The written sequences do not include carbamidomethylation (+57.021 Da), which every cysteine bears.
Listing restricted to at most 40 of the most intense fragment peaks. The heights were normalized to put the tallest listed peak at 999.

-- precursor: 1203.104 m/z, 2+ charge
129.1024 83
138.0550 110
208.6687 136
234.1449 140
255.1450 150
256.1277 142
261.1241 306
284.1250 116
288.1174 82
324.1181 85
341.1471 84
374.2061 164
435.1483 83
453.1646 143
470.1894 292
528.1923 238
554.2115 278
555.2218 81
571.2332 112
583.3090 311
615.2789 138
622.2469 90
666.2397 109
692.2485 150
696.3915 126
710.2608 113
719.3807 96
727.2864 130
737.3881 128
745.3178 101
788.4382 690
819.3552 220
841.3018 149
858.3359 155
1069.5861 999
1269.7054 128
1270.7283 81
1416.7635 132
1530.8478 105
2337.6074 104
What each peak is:
234.1449	y2+ +SK
583.3090	y5+ +SYV
696.3915	y6+ +I
1069.5861	y9+ +PYI
1269.7054	y11+ +SI
1416.7635	y12+ +F
284.1250	b2+ +[+26.0157]-QE
341.1471	b3+ +G
470.1894	b4+ +E
571.2332	b5+ +T
129.1024	y1-H2O+
324.1181	b3-NH3+
453.1646	b4-NH3+
554.2115	b5-NH3+
727.2864	b7-H2O+
858.3359	b8-H2O+
256.1277	a2+
261.1241	internal-PY
288.1174	internal-GET
374.2061	internal-IPY
737.3881	internal-PYIISY
Peptide call: [+26.0157]-QEGETSSMIFSIPYIISYVSK
ID confidence: 85%
Share of listed intensity explained: 58% | Cleavages seen: 10 of 20 | Organism: Homo sapiens | Stretches of unproven order: Q1-E2, S6-I9, S11-I12, P13-I15, S17-V19, S20-K21

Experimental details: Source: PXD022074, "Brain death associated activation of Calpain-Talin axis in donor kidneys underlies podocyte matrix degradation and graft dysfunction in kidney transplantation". Sample origin: Homo sapiens. Sample details: run type: fraction series; material: kidney cortex biopsy, pooled; fraction: gel slice 19. The protein sample was treated with trypsin for digestion. The spectra were recorded on Q Exactive HF.